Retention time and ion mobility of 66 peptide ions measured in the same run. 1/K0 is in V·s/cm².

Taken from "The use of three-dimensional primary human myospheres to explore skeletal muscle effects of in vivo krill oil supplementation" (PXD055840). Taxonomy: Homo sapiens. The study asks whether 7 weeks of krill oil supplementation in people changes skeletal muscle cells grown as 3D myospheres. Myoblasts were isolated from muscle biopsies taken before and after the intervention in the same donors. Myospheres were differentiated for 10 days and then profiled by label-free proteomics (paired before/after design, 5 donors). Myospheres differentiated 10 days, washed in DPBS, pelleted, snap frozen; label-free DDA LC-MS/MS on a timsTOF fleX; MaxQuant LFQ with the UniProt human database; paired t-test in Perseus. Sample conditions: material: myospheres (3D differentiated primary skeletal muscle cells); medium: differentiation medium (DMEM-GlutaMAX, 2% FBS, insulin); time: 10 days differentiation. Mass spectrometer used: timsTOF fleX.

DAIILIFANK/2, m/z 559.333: 37.9 min, 1/K0 0.875
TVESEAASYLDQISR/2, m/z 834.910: 34.2 min, 1/K0 1.016
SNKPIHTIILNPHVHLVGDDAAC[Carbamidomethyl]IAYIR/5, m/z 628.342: 28.8 min, 1/K0 0.912
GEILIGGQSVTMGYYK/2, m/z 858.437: 31.4 min, 1/K0 1.045
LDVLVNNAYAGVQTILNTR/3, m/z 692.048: 40.3 min, 1/K0 0.948
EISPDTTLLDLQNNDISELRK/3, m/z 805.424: 33.3 min, 1/K0 0.983
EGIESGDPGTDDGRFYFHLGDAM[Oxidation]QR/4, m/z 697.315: 28.2 min, 1/K0 0.885
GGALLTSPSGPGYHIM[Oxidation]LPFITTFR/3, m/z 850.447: 40.2 min, 1/K0 0.953
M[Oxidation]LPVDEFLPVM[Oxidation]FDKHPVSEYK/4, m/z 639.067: 33.6 min, 1/K0 0.878
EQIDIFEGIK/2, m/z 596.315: 33.1 min, 1/K0 0.873
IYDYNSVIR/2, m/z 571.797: 23.5 min, 1/K0 0.862
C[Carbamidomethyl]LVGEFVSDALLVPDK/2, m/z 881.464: 40.5 min, 1/K0 1.103
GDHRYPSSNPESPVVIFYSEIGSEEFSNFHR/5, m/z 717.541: 37.3 min, 1/K0 0.937
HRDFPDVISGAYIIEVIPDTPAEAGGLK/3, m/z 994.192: 37.9 min, 1/K0 1.011
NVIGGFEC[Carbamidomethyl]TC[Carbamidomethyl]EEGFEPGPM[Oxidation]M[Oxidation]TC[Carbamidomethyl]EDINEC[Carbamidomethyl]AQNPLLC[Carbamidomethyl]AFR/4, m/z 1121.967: 39.9 min, 1/K0 0.962
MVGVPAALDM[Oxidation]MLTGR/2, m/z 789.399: 40.1 min, 1/K0 1.001
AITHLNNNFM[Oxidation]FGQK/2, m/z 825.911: 22.2 min, 1/K0 1.035
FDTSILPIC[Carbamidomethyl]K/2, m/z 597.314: 32.1 min, 1/K0 0.891
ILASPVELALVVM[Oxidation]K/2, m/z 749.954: 38.8 min, 1/K0 1.013
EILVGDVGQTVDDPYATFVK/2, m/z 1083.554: 35.7 min, 1/K0 1.197
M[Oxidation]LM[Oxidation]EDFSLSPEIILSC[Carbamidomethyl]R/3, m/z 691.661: 38.6 min, 1/K0 0.940
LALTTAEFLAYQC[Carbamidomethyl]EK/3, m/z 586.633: 33.8 min, 1/K0 0.870
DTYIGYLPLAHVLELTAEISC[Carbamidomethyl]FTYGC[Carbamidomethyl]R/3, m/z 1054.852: 42.1 min, 1/K0 1.178
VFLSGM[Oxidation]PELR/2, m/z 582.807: 25.2 min, 1/K0 0.858
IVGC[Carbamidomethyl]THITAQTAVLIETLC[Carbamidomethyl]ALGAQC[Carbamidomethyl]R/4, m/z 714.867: 41.9 min, 1/K0 0.927
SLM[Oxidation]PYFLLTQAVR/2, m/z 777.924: 38.6 min, 1/K0 1.016
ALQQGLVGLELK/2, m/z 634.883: 34.4 min, 1/K0 0.918
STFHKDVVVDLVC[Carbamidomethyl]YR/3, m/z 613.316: 25.7 min, 1/K0 0.860
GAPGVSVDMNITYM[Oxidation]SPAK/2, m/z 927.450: 27.6 min, 1/K0 1.089
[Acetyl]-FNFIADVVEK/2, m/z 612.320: 39.4 min, 1/K0 0.914
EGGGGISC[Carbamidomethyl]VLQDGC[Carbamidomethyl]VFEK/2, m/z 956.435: 32.3 min, 1/K0 1.100
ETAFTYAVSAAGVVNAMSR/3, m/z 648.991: 38.0 min, 1/K0 0.925
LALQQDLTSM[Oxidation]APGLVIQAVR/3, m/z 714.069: 36.6 min, 1/K0 0.952
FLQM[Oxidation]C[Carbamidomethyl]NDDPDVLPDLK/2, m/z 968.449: 31.4 min, 1/K0 1.120
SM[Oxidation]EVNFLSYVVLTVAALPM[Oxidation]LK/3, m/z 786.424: 42.2 min, 1/K0 1.058
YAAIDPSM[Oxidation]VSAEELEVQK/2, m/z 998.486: 29.2 min, 1/K0 1.131
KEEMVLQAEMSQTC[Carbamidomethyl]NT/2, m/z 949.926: 24.1 min, 1/K0 1.078
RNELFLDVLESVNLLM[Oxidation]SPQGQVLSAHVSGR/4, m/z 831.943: 42.0 min, 1/K0 1.024
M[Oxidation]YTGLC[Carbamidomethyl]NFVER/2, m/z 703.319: 26.9 min, 1/K0 0.942
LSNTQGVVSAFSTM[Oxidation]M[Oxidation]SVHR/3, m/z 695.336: 23.0 min, 1/K0 0.916
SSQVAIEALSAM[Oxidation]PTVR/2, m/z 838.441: 26.9 min, 1/K0 1.036
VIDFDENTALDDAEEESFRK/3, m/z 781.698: 30.8 min, 1/K0 0.949
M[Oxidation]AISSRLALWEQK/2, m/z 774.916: 34.1 min, 1/K0 1.045
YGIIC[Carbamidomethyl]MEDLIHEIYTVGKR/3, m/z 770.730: 41.6 min, 1/K0 0.959
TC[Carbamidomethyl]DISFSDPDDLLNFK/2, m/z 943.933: 37.3 min, 1/K0 1.117
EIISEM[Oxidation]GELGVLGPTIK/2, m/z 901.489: 32.9 min, 1/K0 1.102
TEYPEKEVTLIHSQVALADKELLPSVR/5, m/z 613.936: 32.8 min, 1/K0 0.878
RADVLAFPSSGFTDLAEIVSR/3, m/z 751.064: 41.1 min, 1/K0 0.904
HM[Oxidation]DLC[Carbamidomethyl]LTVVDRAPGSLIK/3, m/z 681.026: 27.8 min, 1/K0 0.914
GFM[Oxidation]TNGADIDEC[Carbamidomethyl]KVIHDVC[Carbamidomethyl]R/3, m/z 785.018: 23.4 min, 1/K0 0.957
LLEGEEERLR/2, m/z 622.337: 16.2 min, 1/K0 0.921
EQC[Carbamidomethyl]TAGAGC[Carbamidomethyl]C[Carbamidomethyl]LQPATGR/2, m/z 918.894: 13.2 min, 1/K0 1.035
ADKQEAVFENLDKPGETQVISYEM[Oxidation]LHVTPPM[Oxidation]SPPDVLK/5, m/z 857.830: 32.5 min, 1/K0 0.976
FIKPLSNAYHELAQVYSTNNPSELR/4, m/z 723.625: 32.8 min, 1/K0 0.950
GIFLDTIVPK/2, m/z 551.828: 34.7 min, 1/K0 0.865
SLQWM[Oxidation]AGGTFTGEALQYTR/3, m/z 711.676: 33.3 min, 1/K0 0.968
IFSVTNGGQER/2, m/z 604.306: 17.5 min, 1/K0 0.864
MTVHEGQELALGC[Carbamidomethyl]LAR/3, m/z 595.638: 27.4 min, 1/K0 0.858
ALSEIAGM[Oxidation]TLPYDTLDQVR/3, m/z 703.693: 33.8 min, 1/K0 0.925
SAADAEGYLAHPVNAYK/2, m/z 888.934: 21.8 min, 1/K0 1.086
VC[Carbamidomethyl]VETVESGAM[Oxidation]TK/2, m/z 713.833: 14.8 min, 1/K0 0.946
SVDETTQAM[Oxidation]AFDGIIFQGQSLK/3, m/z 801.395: 35.9 min, 1/K0 1.011
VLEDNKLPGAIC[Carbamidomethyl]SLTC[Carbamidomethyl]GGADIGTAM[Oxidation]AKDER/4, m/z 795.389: 29.5 min, 1/K0 1.031
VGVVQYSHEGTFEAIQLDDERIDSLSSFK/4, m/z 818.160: 33.5 min, 1/K0 0.965
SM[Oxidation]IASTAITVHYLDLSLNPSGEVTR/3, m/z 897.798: 34.9 min, 1/K0 0.982
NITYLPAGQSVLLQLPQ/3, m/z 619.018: 41.6 min, 1/K0 0.920